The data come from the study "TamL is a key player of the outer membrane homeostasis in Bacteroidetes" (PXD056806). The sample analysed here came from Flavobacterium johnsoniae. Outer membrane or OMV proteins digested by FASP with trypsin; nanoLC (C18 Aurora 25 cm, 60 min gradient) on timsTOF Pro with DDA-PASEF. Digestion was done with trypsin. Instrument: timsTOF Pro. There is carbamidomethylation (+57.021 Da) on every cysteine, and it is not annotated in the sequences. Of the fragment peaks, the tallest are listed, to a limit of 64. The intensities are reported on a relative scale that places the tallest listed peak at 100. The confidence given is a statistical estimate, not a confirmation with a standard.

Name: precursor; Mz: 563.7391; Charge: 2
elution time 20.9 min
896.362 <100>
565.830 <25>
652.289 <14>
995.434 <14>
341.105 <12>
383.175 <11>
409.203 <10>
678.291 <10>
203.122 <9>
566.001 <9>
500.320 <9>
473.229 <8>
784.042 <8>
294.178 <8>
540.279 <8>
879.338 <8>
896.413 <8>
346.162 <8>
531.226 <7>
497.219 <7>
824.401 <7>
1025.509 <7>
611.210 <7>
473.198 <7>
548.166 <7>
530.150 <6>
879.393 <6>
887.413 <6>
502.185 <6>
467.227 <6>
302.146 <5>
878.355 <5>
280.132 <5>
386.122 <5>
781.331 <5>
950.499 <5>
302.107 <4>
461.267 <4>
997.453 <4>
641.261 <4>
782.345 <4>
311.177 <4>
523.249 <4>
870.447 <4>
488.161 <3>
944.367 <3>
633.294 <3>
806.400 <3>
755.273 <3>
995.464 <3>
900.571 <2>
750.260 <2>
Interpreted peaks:
mz,ion
294.178,y2 +FK
409.203,y3 +D
523.249,y5 +GG
652.289,y6 +E
781.331,y7 +E
896.362,y8 +D
995.434,y9 +V
878.355,y8-H2O
879.338,y8-NH3
203.122,a2
Matches:
* MVDEEGGDFK, probability 99%
Monoisotopic mass: 1125.4648 Da | Precursor mass error: -1.1 ppm | Matched intensity: 40% | Taxon: Flavobacterium johnsoniae